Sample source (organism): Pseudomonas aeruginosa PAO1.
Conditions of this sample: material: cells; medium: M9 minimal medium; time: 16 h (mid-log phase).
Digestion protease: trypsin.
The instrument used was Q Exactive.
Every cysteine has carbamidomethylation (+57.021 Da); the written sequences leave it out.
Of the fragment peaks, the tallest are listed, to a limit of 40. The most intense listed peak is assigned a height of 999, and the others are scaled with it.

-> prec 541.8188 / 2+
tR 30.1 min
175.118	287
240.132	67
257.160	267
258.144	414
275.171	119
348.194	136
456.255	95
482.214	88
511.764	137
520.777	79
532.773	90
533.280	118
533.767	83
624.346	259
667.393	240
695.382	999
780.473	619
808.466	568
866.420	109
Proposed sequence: AREVPAAIQK
Reliability: 90%
Mods: none | Chemical formula: C47H83N15O14 | Calculated mass: 1081.6244 Da | Precursor mass error: -1.2 ppm | Residues the ladder does not order: A1-V4, P5-A6, Q9-K10
Assignments: 275.171 [y2] | 456.255 [b4] | 624.346 [b6] | 695.382 [b7] | 348.194 [b7++] | 808.466 [b8] | 257.160 [y2-H2O] | 258.144 [y2-NH3] | 780.473 [a8] | 240.132 [internal PAA]